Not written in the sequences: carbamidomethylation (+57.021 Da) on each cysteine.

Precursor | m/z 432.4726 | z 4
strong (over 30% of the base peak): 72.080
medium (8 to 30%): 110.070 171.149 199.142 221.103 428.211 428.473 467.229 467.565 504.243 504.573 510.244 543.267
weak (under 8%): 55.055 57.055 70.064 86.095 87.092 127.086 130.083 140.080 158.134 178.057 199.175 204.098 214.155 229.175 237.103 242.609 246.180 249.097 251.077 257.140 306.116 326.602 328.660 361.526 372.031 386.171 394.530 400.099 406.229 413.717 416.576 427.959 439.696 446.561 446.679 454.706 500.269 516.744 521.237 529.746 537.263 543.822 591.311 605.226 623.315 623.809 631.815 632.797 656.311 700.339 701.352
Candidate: VVEHQIIHDHETNR (0.99)
Modifications: none
Chemical formula: C73H115N25O24
Monoisotopic mass: 1725.8547 Da
Intensity explained: 50%
Protein: Heterogeneous nuclear ribonucleoprotein 27C (L484_014869, W9S209)
Observed mass: 1725.861 Da
Order not shown by the fragments: Q5-I7, H10-E11, T12-R14
Matched peaks: 72.080 [imm V], 543.267 [y13^3+], 171.149 [a2], 510.244 [y12^3+], 110.070 [imm H], 467.229 [y11^3+], 428.211 [precursor-NH3^4+], 199.142 [b2], 700.339 [y11^2+], 86.095 [imm L/I], 328.660 [y5^2+], 386.171 [y6^2+], 631.815 [y10^2+], 446.561 [b11^3+], 454.706 [y7^2+], 656.311 [y5]

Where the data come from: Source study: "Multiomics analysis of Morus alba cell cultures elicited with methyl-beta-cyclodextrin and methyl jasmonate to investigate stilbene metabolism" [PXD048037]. Sample organism: Morus alba. Sample details: material: suspension culture cells; extract: total protein, phenol extraction, tryptic digest. Enzymatic digestion was performed using trypsin. Instrument used: 6550 iFunnel Q-TOF LC/MS. Fragmentation used: CID.